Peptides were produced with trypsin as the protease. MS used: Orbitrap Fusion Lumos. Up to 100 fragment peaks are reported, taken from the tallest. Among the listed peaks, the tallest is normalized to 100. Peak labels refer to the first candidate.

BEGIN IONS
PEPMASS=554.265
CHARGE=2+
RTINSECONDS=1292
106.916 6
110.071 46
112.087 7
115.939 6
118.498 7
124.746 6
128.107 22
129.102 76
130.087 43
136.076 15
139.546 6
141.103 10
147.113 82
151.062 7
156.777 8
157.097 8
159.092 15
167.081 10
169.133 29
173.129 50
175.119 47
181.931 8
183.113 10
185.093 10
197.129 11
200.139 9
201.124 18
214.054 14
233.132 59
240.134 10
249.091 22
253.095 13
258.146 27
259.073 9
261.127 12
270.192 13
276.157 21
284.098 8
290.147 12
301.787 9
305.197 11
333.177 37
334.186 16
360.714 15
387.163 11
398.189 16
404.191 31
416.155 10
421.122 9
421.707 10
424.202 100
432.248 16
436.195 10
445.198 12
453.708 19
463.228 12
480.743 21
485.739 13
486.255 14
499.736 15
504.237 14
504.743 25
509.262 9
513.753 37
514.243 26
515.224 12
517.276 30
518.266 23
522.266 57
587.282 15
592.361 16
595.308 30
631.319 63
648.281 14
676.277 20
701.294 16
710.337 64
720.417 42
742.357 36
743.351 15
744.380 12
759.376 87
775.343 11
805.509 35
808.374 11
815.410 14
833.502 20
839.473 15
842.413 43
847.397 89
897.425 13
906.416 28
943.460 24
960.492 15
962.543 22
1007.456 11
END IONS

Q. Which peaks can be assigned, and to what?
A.
- y1, 147.113
- y2, 276.157
- y3, 333.177
- y4, 432.248
- y5, 595.308
- y6, 710.337
- y7, 847.397
- y7(2+), 424.202
- y8(2+), 480.743
- b2, 261.127
- b3, 398.189
- b5, 676.277
- b6, 775.343
- y1-H2O, 129.102
- y1-NH3, 130.087
- y2-H2O, 258.146
- y8-NH3, 943.460
- b2-CH4SO, 197.129
- b3-CH4SO, 334.186
- a2, 233.132
- a5, 648.281
- parent-CH4SO(2+), 522.266
- internal HDY, 416.155
- internal HDYV, 515.224
- H immonium, 110.071
- Y immonium, 136.076

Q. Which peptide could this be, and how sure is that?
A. M[Oxidation]LHDYVGEK
How sure: 0.99

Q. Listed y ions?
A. y1, y2, y3, y4, y5, y6, y7 and y8.

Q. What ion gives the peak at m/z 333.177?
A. That's y3 at m/z 333.177, in other words the last 3 residues (GEK), charge 1+.

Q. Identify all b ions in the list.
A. b2, b3, b5 and b6.

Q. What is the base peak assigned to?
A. m/z 424.202 represents y7(2+), namely the last 7 residues (HDYVGEK), charge 2+.